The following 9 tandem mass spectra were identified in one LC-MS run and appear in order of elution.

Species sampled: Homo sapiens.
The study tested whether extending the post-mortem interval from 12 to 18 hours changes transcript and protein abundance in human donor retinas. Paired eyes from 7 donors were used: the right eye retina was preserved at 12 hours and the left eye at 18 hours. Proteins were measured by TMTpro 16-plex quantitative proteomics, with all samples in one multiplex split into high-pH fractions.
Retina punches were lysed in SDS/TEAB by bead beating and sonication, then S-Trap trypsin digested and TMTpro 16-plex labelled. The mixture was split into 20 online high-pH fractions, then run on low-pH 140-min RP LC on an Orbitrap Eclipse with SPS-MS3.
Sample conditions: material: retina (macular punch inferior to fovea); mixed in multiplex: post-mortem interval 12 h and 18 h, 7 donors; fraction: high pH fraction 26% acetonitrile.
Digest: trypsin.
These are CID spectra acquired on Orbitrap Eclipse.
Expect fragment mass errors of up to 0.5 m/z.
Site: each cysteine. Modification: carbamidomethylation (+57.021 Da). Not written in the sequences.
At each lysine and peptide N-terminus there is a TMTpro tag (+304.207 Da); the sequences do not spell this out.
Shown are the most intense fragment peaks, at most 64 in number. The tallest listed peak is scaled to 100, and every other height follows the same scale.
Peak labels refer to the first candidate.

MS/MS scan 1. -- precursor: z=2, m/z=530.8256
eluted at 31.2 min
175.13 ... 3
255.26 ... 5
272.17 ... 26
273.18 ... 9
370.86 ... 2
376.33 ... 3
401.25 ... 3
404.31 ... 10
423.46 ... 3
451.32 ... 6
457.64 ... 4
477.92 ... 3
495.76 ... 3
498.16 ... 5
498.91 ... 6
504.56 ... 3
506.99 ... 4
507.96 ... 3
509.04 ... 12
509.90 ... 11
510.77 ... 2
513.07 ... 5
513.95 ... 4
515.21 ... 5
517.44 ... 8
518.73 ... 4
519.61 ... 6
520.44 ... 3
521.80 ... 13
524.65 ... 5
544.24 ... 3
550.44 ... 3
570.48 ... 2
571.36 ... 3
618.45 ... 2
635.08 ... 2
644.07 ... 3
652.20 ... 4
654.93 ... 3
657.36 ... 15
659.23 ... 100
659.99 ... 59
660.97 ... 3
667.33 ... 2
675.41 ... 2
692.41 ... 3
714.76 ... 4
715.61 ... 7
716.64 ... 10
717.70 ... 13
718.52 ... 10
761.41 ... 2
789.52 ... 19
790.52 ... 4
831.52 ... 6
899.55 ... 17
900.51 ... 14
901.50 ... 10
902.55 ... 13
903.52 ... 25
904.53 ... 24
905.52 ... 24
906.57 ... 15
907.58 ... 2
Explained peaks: {"y1 +R": 175.13, "y2 +P": 272.17, "y5 +TGN": 544.24, "y6 +L": 657.36, "b1 +V": 404.31, "b2 +L": 517.44, "b3 +T": 618.45, "b4 +G": 675.41, "b5 +N": 789.52, "y2-NH3": 255.26, "a1": 376.33, "p-H2O^2": 521.80, "b5 iso1": 790.52}
Sequence: VLTGNPR
Match confidence: 90%
Modifications: only the fixed ones
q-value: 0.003
Source protein: Pigment epithelium-derived factor (SERPINF1, P36955)
Species: Homo sapiens
Order taken from the database: none

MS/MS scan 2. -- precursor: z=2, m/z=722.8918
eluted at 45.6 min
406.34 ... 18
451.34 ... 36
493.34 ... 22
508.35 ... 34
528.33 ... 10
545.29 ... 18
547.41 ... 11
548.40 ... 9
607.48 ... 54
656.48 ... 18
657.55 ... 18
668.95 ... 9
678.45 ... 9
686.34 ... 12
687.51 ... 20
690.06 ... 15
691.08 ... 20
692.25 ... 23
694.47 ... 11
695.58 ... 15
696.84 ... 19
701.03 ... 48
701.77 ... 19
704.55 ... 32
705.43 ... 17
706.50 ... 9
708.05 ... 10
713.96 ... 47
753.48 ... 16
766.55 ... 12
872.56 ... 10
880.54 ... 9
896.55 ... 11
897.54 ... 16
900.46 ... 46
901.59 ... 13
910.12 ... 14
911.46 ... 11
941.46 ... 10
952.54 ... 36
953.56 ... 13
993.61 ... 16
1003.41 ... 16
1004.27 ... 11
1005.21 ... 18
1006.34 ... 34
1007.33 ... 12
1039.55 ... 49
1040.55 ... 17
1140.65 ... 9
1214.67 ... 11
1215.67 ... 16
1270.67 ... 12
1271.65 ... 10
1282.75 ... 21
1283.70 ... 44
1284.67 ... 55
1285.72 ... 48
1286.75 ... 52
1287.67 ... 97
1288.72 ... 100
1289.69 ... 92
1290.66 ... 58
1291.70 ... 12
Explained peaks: {"y5": 545.29, "y8 +PYF": 952.54, "y9 +S": 1039.55, "b1 +T": 406.34, "b2 +S": 493.34, "b4 +PY": 753.48, "b5 +F": 900.46, "b9": 1270.67, "y5-NH3": 528.33, "a5": 872.56, "p-H2O^2": 713.96, "b5 iso1": 901.59, "y8 iso1": 953.56, "y9 iso1": 1040.55, "b9 iso1": 1271.65}
Sequence: TSPYFPTTAR
Match confidence: 90%
Modifications: only the fixed ones
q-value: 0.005
Source protein: Electrogenic sodium bicarbonate cotransporter 1 (SLC4A4, Q9Y6R1)
Species: Homo sapiens
Order taken from the database: P3-Y4, P6-A9

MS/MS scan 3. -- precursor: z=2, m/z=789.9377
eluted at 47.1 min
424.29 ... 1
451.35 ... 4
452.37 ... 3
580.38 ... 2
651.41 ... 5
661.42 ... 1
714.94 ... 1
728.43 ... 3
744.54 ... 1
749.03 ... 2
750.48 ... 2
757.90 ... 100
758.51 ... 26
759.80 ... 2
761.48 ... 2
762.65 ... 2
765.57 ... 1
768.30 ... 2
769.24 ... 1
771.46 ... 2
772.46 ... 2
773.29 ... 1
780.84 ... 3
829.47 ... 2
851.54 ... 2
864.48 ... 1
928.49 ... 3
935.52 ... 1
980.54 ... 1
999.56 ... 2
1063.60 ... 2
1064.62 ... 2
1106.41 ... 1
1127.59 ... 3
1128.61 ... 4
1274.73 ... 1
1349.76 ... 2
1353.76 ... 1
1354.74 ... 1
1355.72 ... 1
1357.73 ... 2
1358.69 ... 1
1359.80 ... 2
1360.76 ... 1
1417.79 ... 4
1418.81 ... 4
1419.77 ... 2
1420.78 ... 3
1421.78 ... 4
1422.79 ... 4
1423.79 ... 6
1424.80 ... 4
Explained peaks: {"y1 +K": 451.35, "y2 +E": 580.38, "y3 +A": 651.41, "y7": 1127.59, "b3 +FM(+15.99)E": 728.43, "b4 +T": 829.47, "b5 +V": 928.49, "b6 +A": 999.56, "b7 +E": 1128.61}
Sequence: FM(+15.99)ETVAEK
Match confidence: 90%
Modifications: oxidation on M2
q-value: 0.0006
Source protein: Clusterin (CLU, P10909)
Species: Homo sapiens
Order taken from the database: M2-E3

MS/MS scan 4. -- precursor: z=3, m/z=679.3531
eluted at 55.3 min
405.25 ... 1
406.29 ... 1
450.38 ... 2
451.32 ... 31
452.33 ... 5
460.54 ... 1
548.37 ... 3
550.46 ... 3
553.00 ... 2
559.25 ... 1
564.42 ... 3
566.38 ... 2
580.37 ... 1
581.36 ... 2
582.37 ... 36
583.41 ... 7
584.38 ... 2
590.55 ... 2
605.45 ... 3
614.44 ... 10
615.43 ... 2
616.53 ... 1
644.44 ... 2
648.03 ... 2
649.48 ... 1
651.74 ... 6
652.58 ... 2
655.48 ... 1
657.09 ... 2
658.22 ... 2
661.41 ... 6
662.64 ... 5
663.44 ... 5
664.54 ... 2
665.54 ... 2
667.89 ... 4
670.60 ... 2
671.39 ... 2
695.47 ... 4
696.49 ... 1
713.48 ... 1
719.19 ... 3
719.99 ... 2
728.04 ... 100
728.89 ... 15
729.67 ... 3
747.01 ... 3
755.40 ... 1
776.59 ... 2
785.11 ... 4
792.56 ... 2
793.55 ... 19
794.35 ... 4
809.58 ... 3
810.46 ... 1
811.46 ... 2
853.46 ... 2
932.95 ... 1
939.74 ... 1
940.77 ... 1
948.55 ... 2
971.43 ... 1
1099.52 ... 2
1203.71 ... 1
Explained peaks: {"y1 +K": 451.32, "y2 +M": 582.37, "y3 +L": 695.47, "y4 +N": 809.58, "b4": 811.46, "b6 +CQ": 1099.52, "b6^2": 550.46, "b7^2 +Q": 614.44, "b8^2 +N": 671.39, "b9^2 +L": 728.04, "b10^2 +M": 793.55, "y2-H2O": 564.42, "y1 iso1": 452.33, "y2 iso1": 583.41, "y3 iso1": 696.49, "y4 iso1": 810.46}
Sequence: TFEECQQNLMK
Match confidence: 99%
Modifications: only the fixed ones
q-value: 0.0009
Source protein: E3 SUMO-protein ligase RanBP2 (RANBP2, P49792)
Species: Homo sapiens
Order taken from the database: T1-E4, C5-Q6

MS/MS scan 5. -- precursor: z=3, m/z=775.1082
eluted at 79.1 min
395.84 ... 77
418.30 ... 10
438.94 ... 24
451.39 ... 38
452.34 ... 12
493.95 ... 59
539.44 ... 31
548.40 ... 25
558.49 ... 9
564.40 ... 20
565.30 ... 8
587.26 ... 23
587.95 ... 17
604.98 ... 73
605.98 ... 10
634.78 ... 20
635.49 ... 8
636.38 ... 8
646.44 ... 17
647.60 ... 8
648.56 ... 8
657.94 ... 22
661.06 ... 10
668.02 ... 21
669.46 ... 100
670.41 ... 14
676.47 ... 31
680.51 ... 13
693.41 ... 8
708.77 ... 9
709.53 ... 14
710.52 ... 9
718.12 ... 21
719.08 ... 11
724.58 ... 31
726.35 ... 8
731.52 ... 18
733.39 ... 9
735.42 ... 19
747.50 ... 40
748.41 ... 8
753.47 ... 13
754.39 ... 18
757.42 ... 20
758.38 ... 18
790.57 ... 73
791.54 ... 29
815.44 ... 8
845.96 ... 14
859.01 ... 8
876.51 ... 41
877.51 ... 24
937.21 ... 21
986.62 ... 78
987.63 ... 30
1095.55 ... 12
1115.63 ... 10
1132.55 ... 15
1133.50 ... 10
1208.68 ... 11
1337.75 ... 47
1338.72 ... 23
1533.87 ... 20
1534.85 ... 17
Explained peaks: {"y1 +K": 451.39, "y2 +L": 564.40, "y3 +E": 693.41, "y4 +P": 790.57, "y4^2": 395.84, "y6 +PV": 986.62, "y6^2": 493.95, "y7 +E": 1115.63, "y7^2": 558.49, "y9^2 +ML": 680.51, "b7": 1095.55, "b7^2": 548.40, "b8 +L": 1208.68, "b8^2": 604.98, "b9 +E": 1337.75, "b9^2": 669.46, "b10^2 +P": 718.12, "b11 +V": 1533.87, "y3-NH3": 676.47, "b4-NH3": 731.52, "b7-H2O^2": 539.44, "b14^2 or y14-H2O^2": 937.21, "y1 iso1": 452.34, "y2 iso1": 565.30, "y4 iso1": 791.54, "y6 iso1": 987.63, "b9 iso1": 1338.72, "b11 iso1": 1534.85}
Sequence: QTLTESMLEPVPELK
Match confidence: 99%
Modifications: only the fixed ones
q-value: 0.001
Source protein: Ubiquitin conjugation factor E4 B (UBE4B, O95155)
Species: Homo sapiens
Order taken from the database: Q1-S6

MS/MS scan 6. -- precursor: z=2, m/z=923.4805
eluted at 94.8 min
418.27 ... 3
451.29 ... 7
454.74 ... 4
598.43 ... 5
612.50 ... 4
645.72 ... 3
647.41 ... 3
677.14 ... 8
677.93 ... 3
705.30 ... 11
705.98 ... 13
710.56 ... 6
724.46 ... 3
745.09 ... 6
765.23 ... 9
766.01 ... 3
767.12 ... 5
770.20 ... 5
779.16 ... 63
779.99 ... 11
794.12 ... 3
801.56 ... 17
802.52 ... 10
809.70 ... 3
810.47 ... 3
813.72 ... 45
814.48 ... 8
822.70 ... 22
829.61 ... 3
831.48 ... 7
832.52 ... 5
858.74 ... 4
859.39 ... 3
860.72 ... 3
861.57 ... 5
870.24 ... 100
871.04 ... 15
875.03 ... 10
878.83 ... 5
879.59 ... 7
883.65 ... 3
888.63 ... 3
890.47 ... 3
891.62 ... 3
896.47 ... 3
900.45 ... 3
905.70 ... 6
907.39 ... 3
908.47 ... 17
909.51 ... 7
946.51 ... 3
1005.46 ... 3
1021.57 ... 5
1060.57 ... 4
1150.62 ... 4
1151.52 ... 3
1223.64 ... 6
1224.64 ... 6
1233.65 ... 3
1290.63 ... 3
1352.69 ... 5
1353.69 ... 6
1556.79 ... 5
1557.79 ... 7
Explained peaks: {"y8": 900.45, "b1 +L": 418.27, "b3 +TQ": 647.41, "b5 +AL": 831.48, "b6 +D": 946.51, "b7 +N": 1060.57, "b8 +Y": 1223.64, "b9 +E": 1352.69, "b11 +GF": 1556.79, "b5-H2O": 813.72, "b5 iso1": 832.52}
Sequence: LTQALDNYEGFSLA
Match confidence: 90%
Modifications: only the fixed ones
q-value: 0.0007
Source protein: Probable E3 ubiquitin-protein ligase HERC3 (HERC3, Q15034)
Species: Homo sapiens
Order taken from the database: T2-Q3, A4-L5, G10-F11, S12-A14

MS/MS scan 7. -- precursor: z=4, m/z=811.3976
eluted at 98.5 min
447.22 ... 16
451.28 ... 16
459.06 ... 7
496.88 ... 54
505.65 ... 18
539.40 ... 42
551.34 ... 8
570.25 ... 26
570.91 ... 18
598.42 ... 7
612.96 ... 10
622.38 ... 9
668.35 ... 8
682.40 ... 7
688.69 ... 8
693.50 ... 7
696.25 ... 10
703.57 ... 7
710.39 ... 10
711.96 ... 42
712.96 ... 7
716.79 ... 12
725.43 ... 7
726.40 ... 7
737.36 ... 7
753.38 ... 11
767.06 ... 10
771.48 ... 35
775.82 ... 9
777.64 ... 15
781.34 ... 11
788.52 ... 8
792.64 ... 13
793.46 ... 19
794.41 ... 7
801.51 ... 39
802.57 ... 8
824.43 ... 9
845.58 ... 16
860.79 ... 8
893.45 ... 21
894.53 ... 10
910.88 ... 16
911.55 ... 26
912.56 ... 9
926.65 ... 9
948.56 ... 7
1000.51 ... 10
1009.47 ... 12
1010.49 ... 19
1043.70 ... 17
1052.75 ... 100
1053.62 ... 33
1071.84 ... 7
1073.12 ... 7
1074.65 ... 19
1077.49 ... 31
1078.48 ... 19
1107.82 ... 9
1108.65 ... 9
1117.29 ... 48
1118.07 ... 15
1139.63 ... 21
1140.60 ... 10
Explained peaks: {"y9": 1077.49, "y9^2": 539.40, "y10^2 +F": 612.96, "y12^2 +PT": 711.96, "y13^2 +M": 777.64, "y18^2": 1052.75, "y19^2 +E": 1117.29, "b4": 753.38, "b5 +A": 824.43, "b6 +S": 911.55, "b7 +V": 1010.49, "b8 +E": 1139.63, "b13^2": 845.58, "b14^2 +M": 910.88, "b6-H2O": 893.45, "b17-H2O^2": 1074.65, "b6-H2O iso1": 894.53, "b6 iso1": 912.56, "y9 iso1": 1078.48, "b8 iso1": 1140.60}
Sequence: YLGDASVEPDPLQMPTFPPDYGFPER
Match confidence: 90%
Modifications: only the fixed ones
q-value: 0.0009
Source protein: NADH dehydrogenase [ubiquinone] 1 beta subcomplex subunit 7 (NDUFB7, P17568)
Species: Homo sapiens
Order taken from the database: Y1-D4, P9-Q13, P15-T16, P18-R26

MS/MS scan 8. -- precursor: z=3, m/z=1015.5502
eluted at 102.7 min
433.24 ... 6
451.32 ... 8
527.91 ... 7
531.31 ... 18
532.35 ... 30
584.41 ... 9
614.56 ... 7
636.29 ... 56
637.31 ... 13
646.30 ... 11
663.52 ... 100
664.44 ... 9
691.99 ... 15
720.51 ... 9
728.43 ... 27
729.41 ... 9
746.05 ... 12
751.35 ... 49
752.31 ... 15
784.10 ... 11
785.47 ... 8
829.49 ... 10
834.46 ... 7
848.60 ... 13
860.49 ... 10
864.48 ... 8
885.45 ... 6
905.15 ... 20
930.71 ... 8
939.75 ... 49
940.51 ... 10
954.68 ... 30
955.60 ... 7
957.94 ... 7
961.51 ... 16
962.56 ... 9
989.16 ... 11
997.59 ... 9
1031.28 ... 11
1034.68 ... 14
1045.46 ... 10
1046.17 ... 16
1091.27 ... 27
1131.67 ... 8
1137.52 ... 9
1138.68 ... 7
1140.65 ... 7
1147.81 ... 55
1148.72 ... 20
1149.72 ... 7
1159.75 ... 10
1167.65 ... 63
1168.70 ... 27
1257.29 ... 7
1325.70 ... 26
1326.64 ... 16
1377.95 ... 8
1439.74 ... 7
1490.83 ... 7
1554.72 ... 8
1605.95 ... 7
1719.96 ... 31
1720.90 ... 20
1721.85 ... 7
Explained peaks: {"y5": 531.31, "y6 +D": 646.30, "y8 +FA": 864.48, "y9 +P": 961.51, "y11 +LG": 1131.67, "y13 +PP": 1325.70, "y13^2": 663.52, "y14^2 +G": 691.99, "y15 +G": 1439.74, "y15^2": 720.51, "y16 +D": 1554.72, "y17^2 +L": 834.46, "y19^2 +PL": 939.75, "y26^2": 1257.29, "b1 +Q": 433.24, "b2 +V": 532.35, "b4 +PV": 728.43, "b5 +G": 785.47, "b7 +PD": 997.59, "b8^2 +G": 527.91, "b9 +L": 1167.65, "b9^2": 584.41, "b11 +PL": 1377.95, "b12 +L": 1490.83, "b12^2": 746.05, "b13 +D": 1605.95, "b15 +GG": 1719.96, "b15^2": 860.49, "b20^2": 1091.27, "y19-H2O^2": 930.71, "b4 iso1": 729.41, "y9 iso1": 962.56, "b9 iso1": 1168.70, "y13 iso1": 1326.64, "b15 iso1": 1720.90}
Sequence: QVPVGPDGLPLLDGGPPLGPFADGALDR
Match confidence: 99%
Modifications: only the fixed ones
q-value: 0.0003
Source protein: Splicing regulator ARVCF (ARVCF, O00192)
Species: Homo sapiens
Order taken from the database: P3-V4, P6-D7, P10-L11, L18-G19, F21-A22, G24-R28

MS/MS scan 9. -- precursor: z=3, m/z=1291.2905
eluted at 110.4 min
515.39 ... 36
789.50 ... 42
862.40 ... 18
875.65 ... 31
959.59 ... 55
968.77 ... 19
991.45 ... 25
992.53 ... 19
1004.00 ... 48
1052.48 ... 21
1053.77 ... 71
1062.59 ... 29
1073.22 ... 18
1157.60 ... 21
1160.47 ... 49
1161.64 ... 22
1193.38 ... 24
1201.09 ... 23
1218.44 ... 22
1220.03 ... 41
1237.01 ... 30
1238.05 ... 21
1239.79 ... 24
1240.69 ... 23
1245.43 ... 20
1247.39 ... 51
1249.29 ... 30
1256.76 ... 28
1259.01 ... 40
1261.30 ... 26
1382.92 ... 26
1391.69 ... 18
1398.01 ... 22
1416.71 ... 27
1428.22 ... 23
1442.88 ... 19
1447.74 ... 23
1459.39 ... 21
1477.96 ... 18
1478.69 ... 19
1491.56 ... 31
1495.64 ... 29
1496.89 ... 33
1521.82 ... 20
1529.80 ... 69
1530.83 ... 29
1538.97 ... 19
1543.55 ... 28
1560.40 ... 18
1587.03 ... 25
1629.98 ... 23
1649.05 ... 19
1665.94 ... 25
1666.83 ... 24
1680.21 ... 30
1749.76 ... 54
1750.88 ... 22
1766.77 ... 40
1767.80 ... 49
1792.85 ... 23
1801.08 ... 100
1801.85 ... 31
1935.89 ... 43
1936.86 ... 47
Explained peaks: {"y5": 515.39, "y9": 991.45, "y14": 1447.74, "y17 +GDF": 1766.77, "b5": 789.50, "b10": 1416.71, "b11 +L": 1529.80, "b13 +GY": 1749.76, "b15 +SV": 1935.89, "b16^2 +A": 1004.00, "b17^2 +V": 1053.77, "b28^2": 1629.98, "b32^2": 1801.08, "b18-H2O^2": 1073.22, "b21-H2O^2": 1261.30, "y19^2 or b15^2": 968.77, "y9 iso1": 992.53, "b11 iso1": 1530.83, "b13 iso1": 1750.88, "y17 iso1": 1767.80}
Sequence: TAQAIFDDSYLGYSVAVGDFNGDGIDDFVSGVPR
Match confidence: 90%
Modifications: only the fixed ones
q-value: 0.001
Source protein: Integrin alpha-V (ITGAV, P06756)
Species: Homo sapiens
Order taken from the database: T1-I5, F6-Y10, G12-Y13, S14-V15, G18-F20, N21-I25, D26-F28, S30-V32, P33-R34